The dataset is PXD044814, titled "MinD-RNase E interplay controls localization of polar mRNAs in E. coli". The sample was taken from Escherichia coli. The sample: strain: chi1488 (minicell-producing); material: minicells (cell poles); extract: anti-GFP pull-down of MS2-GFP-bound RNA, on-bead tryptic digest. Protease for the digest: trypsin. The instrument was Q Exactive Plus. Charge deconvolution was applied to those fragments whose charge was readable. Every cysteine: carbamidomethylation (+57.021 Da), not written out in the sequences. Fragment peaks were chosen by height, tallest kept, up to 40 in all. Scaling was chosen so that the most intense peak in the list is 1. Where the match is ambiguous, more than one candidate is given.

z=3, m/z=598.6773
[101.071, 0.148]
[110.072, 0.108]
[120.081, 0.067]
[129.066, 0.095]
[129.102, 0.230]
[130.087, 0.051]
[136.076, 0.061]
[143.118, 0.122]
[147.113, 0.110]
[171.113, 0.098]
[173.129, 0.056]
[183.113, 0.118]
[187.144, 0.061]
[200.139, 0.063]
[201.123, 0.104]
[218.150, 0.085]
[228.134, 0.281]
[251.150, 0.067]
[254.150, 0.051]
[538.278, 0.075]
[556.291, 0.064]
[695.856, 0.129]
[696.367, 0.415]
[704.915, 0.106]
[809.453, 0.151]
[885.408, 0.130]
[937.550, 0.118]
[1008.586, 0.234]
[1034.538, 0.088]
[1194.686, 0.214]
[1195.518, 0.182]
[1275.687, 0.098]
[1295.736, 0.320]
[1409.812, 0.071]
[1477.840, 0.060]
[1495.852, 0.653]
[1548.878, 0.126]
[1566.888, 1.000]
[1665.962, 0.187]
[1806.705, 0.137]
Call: GAVASLTSVAKLPFAYAK
Match confidence: 99%
Modified residues: none | Cleavages seen: 12 of 17 | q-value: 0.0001 | Species: Escherichia coli | Order taken from the database: G1-A2, S8-V9, P13-Y16
Peak identities:
  1566.888 y15
  1495.852 y14
  696.367 y6
  1295.736 y12
  228.134 b3
  1008.586 y9
  129.102 y1-H2O
  1194.686 y11
  1665.962 y16
  809.453 y7
  101.071 a2
  1548.878 y15-H2O
  143.118 internal AV-CO
  937.550 y8
  147.113 y1
  704.915 y13²⁺
  201.123 y2-NH3
  171.113 internal AV
  129.066 b2
  218.150 y2
  120.081 imm. F
  200.139 a3
  136.076 imm. Y
  1477.840 y14-H2O
  130.087 y1-NH3